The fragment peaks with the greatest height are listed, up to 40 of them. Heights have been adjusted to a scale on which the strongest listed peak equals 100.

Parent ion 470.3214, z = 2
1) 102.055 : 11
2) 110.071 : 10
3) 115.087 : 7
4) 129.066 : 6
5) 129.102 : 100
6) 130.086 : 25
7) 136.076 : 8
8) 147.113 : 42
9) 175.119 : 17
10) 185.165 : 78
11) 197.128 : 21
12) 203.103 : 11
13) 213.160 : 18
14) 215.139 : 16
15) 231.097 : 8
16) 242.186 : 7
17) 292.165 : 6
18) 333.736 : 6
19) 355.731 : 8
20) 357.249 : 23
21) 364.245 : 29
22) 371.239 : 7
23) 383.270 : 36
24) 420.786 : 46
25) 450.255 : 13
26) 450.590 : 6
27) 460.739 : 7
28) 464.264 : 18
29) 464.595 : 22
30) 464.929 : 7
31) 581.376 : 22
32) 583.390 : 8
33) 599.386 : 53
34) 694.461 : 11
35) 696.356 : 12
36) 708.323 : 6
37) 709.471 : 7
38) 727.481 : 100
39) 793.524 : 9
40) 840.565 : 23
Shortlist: {"VLKKNPLK": "99%"}
Modifications: none
Molecular formula: C44H82N12O10
Explained intensity: 66%
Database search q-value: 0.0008
Source protein: Large ribosomal subunit protein uL4 (RPL4, P36578)
Position in protein: 313-320
Organism: Homo sapiens
Stretches of unproven order: K4-N5, P6-L7
Annotation: [(129.10, "y1-18"), (130.09, "y1-17"), (147.11, "y1"), (185.17, "a2"), (213.16, "b2"), (242.19, "y2-18"), (355.73, "y6-17^2"), (357.25, "y3"), (364.25, "y6^2"), (371.24, "KKN internal"), (420.79, "y7^2"), (583.39, "b5"), (599.39, "y5"), (727.48, "y6"), (793.52, "b7"), (840.57, "y7")]

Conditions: Species: Homo sapiens. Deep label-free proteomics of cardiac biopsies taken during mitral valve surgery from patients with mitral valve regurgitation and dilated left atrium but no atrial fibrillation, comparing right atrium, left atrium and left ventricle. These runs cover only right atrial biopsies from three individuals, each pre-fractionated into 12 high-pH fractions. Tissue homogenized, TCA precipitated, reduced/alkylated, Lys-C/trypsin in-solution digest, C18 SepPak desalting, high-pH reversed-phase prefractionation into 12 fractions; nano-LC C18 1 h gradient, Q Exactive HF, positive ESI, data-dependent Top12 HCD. Experimental condition: material: right atrium biopsy; clinical group: mitral valve regurgitation; fraction: 5. Enzyme: trypsin. Fragmented using HCD.